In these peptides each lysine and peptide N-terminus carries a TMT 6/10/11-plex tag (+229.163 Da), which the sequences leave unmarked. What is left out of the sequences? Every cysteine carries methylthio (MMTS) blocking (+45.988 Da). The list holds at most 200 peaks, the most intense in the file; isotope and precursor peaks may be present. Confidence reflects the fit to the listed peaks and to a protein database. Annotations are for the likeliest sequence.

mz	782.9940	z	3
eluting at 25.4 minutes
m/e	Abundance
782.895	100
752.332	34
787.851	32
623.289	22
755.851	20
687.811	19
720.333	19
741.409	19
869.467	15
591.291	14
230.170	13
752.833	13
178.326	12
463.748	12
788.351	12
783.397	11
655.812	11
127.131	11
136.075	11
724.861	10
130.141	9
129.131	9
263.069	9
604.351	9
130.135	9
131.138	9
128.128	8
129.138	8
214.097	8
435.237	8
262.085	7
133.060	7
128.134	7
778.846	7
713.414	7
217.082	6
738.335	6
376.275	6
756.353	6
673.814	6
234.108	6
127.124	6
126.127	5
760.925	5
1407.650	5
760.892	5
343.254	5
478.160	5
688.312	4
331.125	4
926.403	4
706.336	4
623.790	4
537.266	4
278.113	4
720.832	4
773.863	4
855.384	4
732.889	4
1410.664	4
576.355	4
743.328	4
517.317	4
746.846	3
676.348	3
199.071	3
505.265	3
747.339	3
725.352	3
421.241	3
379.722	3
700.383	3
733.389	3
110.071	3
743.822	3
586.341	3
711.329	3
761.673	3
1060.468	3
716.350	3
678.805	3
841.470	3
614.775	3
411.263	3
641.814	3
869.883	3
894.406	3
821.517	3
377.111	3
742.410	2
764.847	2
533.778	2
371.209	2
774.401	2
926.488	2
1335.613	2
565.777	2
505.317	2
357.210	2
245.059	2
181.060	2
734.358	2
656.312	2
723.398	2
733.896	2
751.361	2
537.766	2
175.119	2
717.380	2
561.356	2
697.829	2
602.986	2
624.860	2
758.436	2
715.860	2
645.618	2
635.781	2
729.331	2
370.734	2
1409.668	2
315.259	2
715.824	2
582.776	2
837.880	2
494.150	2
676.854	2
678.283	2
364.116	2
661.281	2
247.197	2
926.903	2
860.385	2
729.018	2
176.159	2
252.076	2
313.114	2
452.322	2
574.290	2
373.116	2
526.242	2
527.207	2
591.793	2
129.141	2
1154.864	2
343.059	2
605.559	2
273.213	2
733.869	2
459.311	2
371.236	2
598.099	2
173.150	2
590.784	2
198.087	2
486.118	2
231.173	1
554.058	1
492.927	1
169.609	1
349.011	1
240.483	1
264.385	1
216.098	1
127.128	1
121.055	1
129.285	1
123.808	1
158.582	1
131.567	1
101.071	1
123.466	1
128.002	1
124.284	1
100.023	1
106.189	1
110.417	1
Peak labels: 752.332: b12(2+) | 787.851: b13(2+) | 623.289: b10(2+) | 687.811: b11(2+) | 741.409: b5 | 869.467: b6 | 230.170: whole tag | 752.833: b12(2+) isotope | 463.748: b7(2+) | 788.351: b13(2+) isotope | 127.131: reporter ion | 136.075: imm Y | 130.141: reporter ion | 129.131: reporter ion | 263.069: int. M(ox)D | 604.351: b4 | 130.135: reporter ion | 131.138: reporter ion | 128.128: reporter ion | 129.138: reporter ion | 435.237: b6(2+) | 262.085: int. NM(ox) | 133.060: y1 | 128.134: reporter ion | 778.846: b13-H2O(2+) | 713.414: a5 | 217.082: y2-NH3 | 234.108: y2 | 127.124: reporter ion | 126.127: reporter ion | 343.254: b1 | 478.160: y4-H2O | 688.312: b11(2+) isotope | 331.125: y3-H2O | 926.403: b15(2+) | 623.790: b10(2+) isotope | 537.266: b8(2+) | 278.113: int. YN | 576.355: a4 | 743.328: b12-H2O(2+) | 517.317: b3 | 110.071: imm H | 586.341: b4-H2O | 678.805: b11-H2O(2+) | 841.470: a6 | 614.775: b10-NH3(2+) | 377.111: int. NM(ox)D | 742.410: b5 isotope | 371.209: b5(2+) | 926.488: b7 | 565.777: b9(2+) | 723.398: b5-H2O | 537.766: b8(2+) isotope | 315.259: a1 | 364.116: int. M(ox)DT | 926.903: b15(2+) isotope | 860.385: b14-H2O(2+) | 129.141: reporter ion | 231.173: whole tag isotope | 216.098: y2-H2O | 127.128: reporter ion | 101.071: imm Q
Sequence: LSSSHQGM(ox)GDEEAYNM(ox)DTN, 0.99
Theoretical neutral mass: 2345.9579 Da | Precursor error: +1.0 ppm | Intensity explained: 49% | Taxon: Mus musculus | Neutral mass: 2345.960 Da | Residues whose order the peaks leave open: Y14-N15, M16-D17

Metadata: Material from Mus musculus was analysed. Sample conditions: strain: C57BL/6J; material: quadriceps muscle; extract: TiO2 phosphopeptide enrichment (acetyl-lysine flow-through); sex: male; mixed groups: young, aged, aged + Corylin, pooled reference. Peptides were generated by digestion with trypsin. Instrument for these spectra: Orbitrap Fusion Lumos.